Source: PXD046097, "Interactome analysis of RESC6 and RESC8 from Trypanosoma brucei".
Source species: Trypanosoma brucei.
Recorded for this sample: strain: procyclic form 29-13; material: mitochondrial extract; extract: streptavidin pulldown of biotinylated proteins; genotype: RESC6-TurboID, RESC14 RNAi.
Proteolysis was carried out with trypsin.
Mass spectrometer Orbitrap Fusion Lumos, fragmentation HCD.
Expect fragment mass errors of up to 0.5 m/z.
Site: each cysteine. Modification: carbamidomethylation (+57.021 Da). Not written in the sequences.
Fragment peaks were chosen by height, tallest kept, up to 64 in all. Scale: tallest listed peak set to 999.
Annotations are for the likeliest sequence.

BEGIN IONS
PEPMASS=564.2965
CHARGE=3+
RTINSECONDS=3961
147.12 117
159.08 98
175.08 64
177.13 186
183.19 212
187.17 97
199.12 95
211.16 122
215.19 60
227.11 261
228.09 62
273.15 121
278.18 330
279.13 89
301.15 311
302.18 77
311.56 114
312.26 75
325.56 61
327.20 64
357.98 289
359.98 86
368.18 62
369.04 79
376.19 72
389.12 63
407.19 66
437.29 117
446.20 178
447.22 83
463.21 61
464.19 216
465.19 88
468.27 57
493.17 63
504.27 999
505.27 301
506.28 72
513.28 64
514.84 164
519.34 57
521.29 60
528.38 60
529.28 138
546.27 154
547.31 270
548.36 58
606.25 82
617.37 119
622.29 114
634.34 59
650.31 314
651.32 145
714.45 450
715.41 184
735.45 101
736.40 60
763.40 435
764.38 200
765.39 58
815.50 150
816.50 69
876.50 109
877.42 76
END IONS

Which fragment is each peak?
* 147.12 = y_1
* 278.18 = y_2
* 407.19 = y_3
* 504.27 = y_4
* 617.37 = y_5
* 714.45 = y_6
* 357.98 = y_6 2+
* 815.50 = y_7
* 521.29 = y_9 2+
* 301.15 = b_2
* 464.19 = b_3
* 650.31 = b_4
* 763.40 = b_5
* 876.50 = b_6
* 446.20 = b_3-H2O
* 273.15 = a_2
* 622.29 = a_4
* 159.08 = W immonium
* 465.19 = b_3 iso1
* 505.27 = y_4 iso1
* 651.32 = b_4 iso1
* 715.41 = y_6 iso1
* 764.38 = b_5 iso1
* 816.50 = y_7 iso1
* 877.42 = b_6 iso1

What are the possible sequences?
HYYWLLTPLPEMK (99%)